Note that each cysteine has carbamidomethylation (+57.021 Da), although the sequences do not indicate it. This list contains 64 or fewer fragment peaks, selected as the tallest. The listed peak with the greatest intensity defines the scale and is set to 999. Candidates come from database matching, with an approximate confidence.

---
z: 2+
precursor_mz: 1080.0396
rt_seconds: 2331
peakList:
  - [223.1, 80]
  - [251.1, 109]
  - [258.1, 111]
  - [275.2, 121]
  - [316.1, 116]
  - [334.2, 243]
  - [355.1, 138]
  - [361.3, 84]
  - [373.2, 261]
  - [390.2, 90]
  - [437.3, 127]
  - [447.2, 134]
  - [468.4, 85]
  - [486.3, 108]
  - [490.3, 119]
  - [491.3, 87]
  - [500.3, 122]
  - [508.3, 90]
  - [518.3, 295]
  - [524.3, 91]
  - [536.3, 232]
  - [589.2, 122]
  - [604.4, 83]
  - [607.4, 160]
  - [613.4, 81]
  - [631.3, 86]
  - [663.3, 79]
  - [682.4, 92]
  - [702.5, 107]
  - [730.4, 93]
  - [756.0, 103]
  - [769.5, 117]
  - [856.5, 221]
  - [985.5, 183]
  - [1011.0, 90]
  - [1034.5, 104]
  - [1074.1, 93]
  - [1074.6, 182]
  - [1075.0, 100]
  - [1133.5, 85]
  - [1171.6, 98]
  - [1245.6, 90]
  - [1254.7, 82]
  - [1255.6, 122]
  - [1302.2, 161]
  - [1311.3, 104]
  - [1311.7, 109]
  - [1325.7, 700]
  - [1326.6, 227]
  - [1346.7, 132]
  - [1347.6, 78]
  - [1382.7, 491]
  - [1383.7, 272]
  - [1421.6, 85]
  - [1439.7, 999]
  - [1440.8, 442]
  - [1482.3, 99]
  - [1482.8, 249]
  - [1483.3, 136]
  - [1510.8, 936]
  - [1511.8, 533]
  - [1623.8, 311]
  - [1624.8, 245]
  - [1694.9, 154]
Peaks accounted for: 361.3 y3 +TIK | 524.3 y4 +Y | 682.4 y6 +GT | 769.5 y7 +S | 856.5 y8 +S | 985.5 y9 +E | 1171.6 y10 +W | 1325.7 y12 +PG | 663.3 y12(2+) | 1382.7 y13 +G | 1439.7 y14 +G | 1510.8 y15 +A | 756.0 y15(2+) | 1623.8 y16 +I | 1694.9 y17 +A | 251.1 b2 +YS | 536.3 b5 +TLA | 607.4 y5-18 | 334.2 b3-18 | 447.2 b4-18 | 518.3 b5-18 | 631.3 b6-18 | 702.5 b7-18 | 223.1 a2 | 437.3 a4 | 508.3 a5 | 1326.6 y12 iso1 | 1383.7 y13 iso1 | 1440.8 y14 iso1 | 1511.8 y15 iso1 | 1624.8 y16 iso1
Best candidate: YSTLAIAGGPGWESSGTYTIK
How sure: high, 99%
PTMs: none
Elemental formula: C98H147N23O32
Bonds covered: 14 of 20
Protein match: Uncharacterized protein (Nmar_1522, A9A4W4)
Location: 200-220
Organism: Nitrosopumilus maritimus
Precursor neutral mass: 2158.065 Da
Order taken from the database: Y1-S2, T3-L4, P10-G11, G16-T17, T19-K21

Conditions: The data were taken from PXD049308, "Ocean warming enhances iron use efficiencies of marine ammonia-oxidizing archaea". Species sampled: Nitrosopumilus maritimus SCM1. Sample details: strain: SCM1; material: whole cells; medium: trace metal clean medium with 1 mM ammonia. Cleavage enzyme: trypsin. Instrument = Orbitrap Fusion. Fragment masses are of low resolution, good to about 0.5 m/z.